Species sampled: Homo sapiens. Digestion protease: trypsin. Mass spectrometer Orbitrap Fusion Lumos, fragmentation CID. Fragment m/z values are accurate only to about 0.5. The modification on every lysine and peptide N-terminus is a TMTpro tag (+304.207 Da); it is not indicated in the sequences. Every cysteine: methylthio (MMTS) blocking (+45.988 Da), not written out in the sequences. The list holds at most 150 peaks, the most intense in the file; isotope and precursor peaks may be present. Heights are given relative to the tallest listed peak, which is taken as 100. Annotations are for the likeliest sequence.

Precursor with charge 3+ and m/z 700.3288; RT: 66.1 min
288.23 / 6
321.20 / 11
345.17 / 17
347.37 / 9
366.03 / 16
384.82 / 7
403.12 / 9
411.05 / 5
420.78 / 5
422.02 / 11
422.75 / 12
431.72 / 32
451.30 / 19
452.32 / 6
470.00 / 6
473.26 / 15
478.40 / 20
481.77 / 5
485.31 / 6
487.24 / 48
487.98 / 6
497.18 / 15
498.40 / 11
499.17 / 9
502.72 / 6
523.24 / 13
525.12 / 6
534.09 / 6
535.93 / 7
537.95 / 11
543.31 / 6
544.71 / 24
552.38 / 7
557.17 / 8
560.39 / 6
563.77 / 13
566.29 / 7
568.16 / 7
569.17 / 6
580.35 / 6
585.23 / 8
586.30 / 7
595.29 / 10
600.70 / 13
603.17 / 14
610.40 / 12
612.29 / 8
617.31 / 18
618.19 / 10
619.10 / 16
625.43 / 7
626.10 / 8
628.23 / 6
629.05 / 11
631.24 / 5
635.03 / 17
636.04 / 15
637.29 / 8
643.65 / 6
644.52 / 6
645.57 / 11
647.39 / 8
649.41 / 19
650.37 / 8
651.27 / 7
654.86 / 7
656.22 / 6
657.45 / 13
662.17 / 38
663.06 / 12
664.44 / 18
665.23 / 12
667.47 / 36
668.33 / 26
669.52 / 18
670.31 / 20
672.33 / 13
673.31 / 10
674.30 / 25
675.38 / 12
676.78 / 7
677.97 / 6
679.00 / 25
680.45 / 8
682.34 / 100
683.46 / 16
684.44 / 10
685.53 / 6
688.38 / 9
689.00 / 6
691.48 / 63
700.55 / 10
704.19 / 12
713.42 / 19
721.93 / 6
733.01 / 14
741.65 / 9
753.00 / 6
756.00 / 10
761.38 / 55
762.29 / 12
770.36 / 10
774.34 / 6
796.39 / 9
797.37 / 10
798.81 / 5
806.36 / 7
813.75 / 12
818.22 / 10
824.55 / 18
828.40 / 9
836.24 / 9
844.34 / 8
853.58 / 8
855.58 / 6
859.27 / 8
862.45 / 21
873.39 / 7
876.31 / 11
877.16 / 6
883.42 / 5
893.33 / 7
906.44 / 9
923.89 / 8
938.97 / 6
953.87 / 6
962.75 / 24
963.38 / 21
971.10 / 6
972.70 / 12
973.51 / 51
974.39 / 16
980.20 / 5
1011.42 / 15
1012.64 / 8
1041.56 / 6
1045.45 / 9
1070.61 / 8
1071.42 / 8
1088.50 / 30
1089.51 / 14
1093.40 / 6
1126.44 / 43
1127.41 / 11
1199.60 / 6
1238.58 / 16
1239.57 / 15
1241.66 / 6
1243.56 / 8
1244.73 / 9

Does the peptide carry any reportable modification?
Nope.

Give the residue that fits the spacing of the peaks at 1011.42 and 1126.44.
The distance between the peaks is 115.02, which fits the residue mass of aspartate (D), 115.03.

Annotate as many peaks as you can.
y2 +LR (288.23), y3 +G (345.17), y4 +Q (473.26), y5 +S (560.39), y6 +G (617.31), y7 +G (674.30), y9 +DS (876.31), y10 +P (973.51), y10(2+) (487.24), y11 +D (1088.50), y11(2+) (544.71), b5 (862.45), b5(2+) (431.72), b6 +C (1011.42), b7 +D (1126.44), b8(2+) +P (612.29), b10(2+) +DS (713.42), b12(2+) +GG (770.36), b13(2+) +S (813.75), b15(2+) +QG (906.44), y8 or b4 (761.38), y7 iso1 (675.38), y9 iso1 (877.16), y10 iso1 (974.39), y11 iso1 (1089.51), b7 iso1 (1127.41)

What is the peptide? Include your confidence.
DLEVTCDPDSGGSQGLR (prob. 0.99)

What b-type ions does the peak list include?
b5, b6, b7, b8, b10, b12, b13 and b15.

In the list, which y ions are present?
y2, y3, y4, y5, y6, y7, y9, y10 and y11.

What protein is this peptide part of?
182 kDa tankyrase-1-binding protein (TNKS1BP1, Q9C0C2), residues 1319 to 1335.

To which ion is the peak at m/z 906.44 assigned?
The signal at m/z 906.44 is annotated b15(2+): the first 15 residues (DLEVTCDPDSGGSQG), charge 2+.